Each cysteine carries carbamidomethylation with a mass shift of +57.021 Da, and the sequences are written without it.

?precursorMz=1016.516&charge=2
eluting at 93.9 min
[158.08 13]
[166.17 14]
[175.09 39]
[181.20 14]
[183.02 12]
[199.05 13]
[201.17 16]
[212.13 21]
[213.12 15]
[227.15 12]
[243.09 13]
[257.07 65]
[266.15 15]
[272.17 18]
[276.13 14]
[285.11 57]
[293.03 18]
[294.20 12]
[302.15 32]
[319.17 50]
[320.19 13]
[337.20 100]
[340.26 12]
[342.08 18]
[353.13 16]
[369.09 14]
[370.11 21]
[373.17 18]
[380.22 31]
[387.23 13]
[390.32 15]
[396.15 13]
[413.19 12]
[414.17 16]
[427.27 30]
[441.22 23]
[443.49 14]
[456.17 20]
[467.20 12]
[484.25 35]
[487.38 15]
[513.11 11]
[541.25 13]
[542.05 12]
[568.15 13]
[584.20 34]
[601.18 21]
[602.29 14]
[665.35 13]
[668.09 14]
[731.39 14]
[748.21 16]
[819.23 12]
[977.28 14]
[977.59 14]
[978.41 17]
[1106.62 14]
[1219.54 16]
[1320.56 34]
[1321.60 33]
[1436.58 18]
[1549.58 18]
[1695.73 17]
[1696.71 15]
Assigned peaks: 175.09 y1; 390.32 y3; 601.18 y5; 748.21 y6; 819.23 y7; 977.28 y9; 1106.62 y10; 1219.54 y11; 1320.56 y12; 1695.73 y15; 337.20 b3; 484.25 b4; 158.08 y1-NH3; 285.11 y2-H2O; 373.17 y3-NH3; 584.20 y5-NH3; 731.39 y6-NH3; 183.02 b2-NH3; 319.17 b3-H2O; 467.20 b4-NH3; 456.17 a4; 1321.60 y12 isotope; 1696.71 y15 isotope
Plausible peptides:
1. AQHFIDTLEGTAFPNSKR: very strong
Matched intensity: 46%; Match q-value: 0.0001; Order taken from the database: A1-H3, I5-D6, G10-T11, P14-N15, S16-K17

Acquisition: Sample origin: Escherichia coli. Conditions of this sample: material: cells. The enzyme used for digestion was trypsin. Instrument of acquisition: Orbitrap Fusion Lumos. The fragment scans are low resolution (about ±0.5 m/z).